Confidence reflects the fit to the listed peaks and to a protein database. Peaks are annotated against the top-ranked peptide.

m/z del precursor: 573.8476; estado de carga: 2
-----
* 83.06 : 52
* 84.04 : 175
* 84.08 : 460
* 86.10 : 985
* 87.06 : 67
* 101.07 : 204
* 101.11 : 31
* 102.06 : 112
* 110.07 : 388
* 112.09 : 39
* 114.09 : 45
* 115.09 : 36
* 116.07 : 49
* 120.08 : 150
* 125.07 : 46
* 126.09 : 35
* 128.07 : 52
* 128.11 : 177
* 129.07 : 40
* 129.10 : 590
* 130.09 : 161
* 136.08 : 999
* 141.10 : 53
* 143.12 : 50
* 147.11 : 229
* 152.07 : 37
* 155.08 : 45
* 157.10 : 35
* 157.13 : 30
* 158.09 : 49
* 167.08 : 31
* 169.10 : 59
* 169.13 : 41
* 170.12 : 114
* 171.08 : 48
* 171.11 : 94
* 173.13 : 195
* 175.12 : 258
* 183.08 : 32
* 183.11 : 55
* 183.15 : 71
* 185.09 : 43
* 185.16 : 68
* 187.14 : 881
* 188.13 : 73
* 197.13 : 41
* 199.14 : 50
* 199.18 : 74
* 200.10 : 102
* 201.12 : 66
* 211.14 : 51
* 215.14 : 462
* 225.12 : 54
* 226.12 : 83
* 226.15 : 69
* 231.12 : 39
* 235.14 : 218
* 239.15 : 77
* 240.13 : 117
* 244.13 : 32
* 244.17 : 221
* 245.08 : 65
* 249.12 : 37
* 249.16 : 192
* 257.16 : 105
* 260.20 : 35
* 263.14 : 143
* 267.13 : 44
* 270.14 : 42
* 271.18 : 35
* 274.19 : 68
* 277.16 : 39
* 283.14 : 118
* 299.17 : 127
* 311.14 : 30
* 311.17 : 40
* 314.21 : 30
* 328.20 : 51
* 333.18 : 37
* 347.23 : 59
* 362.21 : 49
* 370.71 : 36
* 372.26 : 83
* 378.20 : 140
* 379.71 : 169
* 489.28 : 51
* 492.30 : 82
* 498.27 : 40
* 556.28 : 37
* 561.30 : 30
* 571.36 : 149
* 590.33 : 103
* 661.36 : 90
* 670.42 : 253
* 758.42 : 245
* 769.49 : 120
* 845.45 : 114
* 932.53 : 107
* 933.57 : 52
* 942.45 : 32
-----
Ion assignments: 147.11 [y1 +K] | 244.17 [y2 +P] | 372.26 [y3 +K] | 571.36 [y5 +AQ] | 670.42 [y6 +V] | 769.49 [y7 +V] | 215.14 [b2 +TL] | 378.20 [b3 +Y] | 129.10 [y1-H2O] | 130.09 [y1-NH3] | 226.15 [y2-H2O] | 197.13 [b2-H2O] | 187.14 [a2] | 299.17 [int. VAQ] | 328.20 [int. AQK] | 362.21 [int. YVV] | 84.04 [Imm-Q-NH3] | 84.08 [Imm-K-NH3] | 86.10 [Imm-L/I] | 101.07 [Imm-Q] | 101.11 [Imm-K] | 136.08 [Imm-Y]
Ranking:
#1 TLYVVAQKPK, 0.99
Elemental formula: C54H91N13O14 | Theoretical neutral mass: 1145.6808 Da | Precursor error: -0.2 ppm | Backbone bonds with an ion: 7 of 9 | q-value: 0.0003 | Observed mass: 1145.681 Da | Order taken from the database: T1-L2, A6-Q7

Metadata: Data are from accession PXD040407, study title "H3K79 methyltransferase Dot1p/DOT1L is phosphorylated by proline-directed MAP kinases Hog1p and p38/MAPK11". The sample originates from Saccharomyces cerevisiae. The sample: material: purified Dot1p protein (gel band). The proteins were cleaved with trypsin. MS/MS acquired on Q Exactive HF.